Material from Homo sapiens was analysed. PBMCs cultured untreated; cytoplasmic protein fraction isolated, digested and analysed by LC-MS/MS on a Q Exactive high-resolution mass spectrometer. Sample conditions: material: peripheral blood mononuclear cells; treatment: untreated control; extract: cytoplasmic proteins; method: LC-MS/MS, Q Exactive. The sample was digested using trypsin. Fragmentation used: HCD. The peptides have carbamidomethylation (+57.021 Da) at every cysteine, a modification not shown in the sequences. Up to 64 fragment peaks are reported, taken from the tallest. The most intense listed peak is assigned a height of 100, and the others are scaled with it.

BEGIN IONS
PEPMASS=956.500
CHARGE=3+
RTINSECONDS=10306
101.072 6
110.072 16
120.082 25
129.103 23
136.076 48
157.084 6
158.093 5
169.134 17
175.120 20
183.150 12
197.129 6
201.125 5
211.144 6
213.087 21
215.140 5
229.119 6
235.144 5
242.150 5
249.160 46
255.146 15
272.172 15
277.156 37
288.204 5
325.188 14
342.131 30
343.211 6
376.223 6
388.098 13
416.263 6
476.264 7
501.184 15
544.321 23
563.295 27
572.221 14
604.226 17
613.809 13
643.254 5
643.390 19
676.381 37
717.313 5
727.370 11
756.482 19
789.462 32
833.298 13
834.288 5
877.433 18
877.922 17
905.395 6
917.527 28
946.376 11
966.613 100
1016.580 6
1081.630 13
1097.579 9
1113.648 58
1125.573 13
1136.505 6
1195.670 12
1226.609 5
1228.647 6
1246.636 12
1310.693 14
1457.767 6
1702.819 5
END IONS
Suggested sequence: LYVELHRGEELGGGQ[Deamidated]DPVQLLSGFPR
Probability: 0.55
Could also be: LYVELHRGEELGGGQDPVQLLSGFPR selected as M+1 - 0.35
Protein match: UBX domain-containing protein 1 (UBXN1, Q04323) | Residues: 241-266 | Protein's organism: Homo sapiens | Neutral mass: 2866.478 Da
Peak labels (best match): 101.07: imm(Q), 110.07: imm(H), 120.08: imm(F), 136.08: imm(Y), 158.09: y1-NH3, 169.13: int(PV-CO), 175.12: y1, 197.13: int(PV), 201.13: int(LS), 213.09: int(DP), 229.12: int(VE), 242.15: int(QL), 249.16: a2, 255.15: y2-NH3, 272.17: y2, 277.16: b2, 325.19: int(PVQ), 342.13: int(Q[Deamidated]DP), 376.22: b3, 476.26: y4, 563.30: y5, 613.81: b10^2, 676.38: y6, 727.37: b13^2, 789.46: y7, 877.43: y17-NH3^2, 877.92: b16^2, 917.53: y8, 1016.58: y9, 1097.58: b9, 1113.65: y10, 1125.57: y21^2, 1226.61: b10, 1246.64: y23^2